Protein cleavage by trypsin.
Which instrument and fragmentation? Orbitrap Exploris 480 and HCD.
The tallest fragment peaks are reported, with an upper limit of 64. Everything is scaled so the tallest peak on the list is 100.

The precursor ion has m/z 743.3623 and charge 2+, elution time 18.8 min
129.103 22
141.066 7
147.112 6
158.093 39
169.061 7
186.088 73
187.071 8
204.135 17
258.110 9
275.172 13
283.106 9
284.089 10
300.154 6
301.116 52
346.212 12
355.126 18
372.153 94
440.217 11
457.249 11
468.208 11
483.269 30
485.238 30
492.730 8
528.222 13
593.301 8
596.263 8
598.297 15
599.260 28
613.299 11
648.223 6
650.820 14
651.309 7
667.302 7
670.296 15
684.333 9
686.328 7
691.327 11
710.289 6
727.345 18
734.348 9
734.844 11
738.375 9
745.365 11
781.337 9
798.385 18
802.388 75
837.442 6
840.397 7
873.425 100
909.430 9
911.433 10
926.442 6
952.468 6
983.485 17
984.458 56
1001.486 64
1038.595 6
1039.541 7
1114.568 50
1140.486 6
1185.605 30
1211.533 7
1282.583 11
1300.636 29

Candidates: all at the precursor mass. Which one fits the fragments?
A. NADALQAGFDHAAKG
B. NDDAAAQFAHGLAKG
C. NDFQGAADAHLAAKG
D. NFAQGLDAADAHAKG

(A)

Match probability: 0.99
Assigned peaks: 158.093 is a2, 169.061 is b2-NH3, 186.088 is b2, 187.071 is internal-AD, 204.135 is y2, 258.110 is internal-ADA, 275.172 is y3, 283.106 is b3-H2O, 284.089 is b3-NH3, 300.154 is internal-DAL, 301.116 is b3, 346.212 is y4, 355.126 is b4-NH3, 372.153 is b4, 468.208 is b5-NH3, 483.269 is y5, 485.238 is b5, 492.730 is y10-NH3++, 593.301 is y12++, 598.297 is y6, 613.299 is b6, 650.820 is y13++, 667.302 is b7-NH3, 684.333 is b7, 734.348 is parent-H2O++, 734.844 is parent-NH3++, 745.365 is y7, 802.388 is y8, 873.425 is y9, 984.458 is y10-NH3, 1001.486 is y10, 1114.568 is y11, 1185.605 is y12, 1282.583 is b13, 1300.636 is y13